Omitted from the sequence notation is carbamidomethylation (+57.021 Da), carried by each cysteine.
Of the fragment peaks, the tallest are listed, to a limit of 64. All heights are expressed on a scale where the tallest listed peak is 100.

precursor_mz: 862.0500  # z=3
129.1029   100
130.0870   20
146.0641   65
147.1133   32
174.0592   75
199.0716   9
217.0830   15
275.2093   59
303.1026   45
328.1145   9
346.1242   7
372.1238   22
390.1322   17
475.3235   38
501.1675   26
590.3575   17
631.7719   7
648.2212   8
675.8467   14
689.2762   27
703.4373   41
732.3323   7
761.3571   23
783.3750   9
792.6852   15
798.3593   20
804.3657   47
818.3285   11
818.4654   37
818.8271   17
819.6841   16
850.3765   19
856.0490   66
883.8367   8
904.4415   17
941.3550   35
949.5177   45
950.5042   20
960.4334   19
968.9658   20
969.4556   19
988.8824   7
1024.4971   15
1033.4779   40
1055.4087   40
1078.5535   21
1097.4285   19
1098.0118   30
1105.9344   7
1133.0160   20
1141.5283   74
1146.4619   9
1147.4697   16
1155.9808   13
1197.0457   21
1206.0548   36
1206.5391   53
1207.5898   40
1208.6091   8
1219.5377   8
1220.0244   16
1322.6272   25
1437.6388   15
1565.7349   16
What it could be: {"[+42.0106]-MESEEENKKDDEEMDIDTVKK": "firm"}
Theoretical neutral mass: 2583.1204 Da; Intensity explained: 86%; Backbone bonds with an ion: 19 of 20; Protein match: Snurportin-1 (SNUPN, O95149); Location: 73-93
Identified fragments: {"129.1029": "y1-H2O", "130.0870": "y1-NH3", "146.0641": "a1", "147.1133": "y1", "174.0592": "b1", "199.0716": "internal ES-H2O", "217.0830": "internal ES", "275.2093": "y2", "303.1026": "b2", "328.1145": "internal ESE-H2O", "346.1242": "internal ESE", "372.1238": "b3-H2O", "390.1322": "b3", "475.3235": "y4", "501.1675": "b4-H2O", "590.3575": "y5", "631.7719": "b10++", "648.2212": "b5", "689.2762": "b11++", "703.4373": "y6", "761.3571": "y19+++", "783.3750": "y13++", "804.3657": "y20+++", "818.3285": "b13++", "818.4654": "y7", "818.8271": "b13++ iso1", "856.0490": "prec-H2O+++", "883.8367": "b14++", "904.4415": "y15++", "941.3550": "b15++", "949.5177": "y8", "960.4334": "y16-NH3++", "968.9658": "y16++", "988.8824": "b16-H2O++", "1024.4971": "y17-H2O++", "1033.4779": "y17++", "1055.4087": "b17++", "1078.5535": "y9", "1097.4285": "b18-NH3++", "1098.0118": "y18++", "1105.9344": "b18++", "1133.0160": "y19-NH3++", "1141.5283": "y19++", "1146.4619": "b19-H2O++", "1197.0457": "y20-H2O++", "1206.0548": "y20++", "1207.5898": "y10", "1219.5377": "b20++", "1322.6272": "y11", "1437.6388": "y12", "1565.7349": "y13"}

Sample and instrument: Organism(s): Homo sapiens. Tandem mass spectra were obtained by HCD.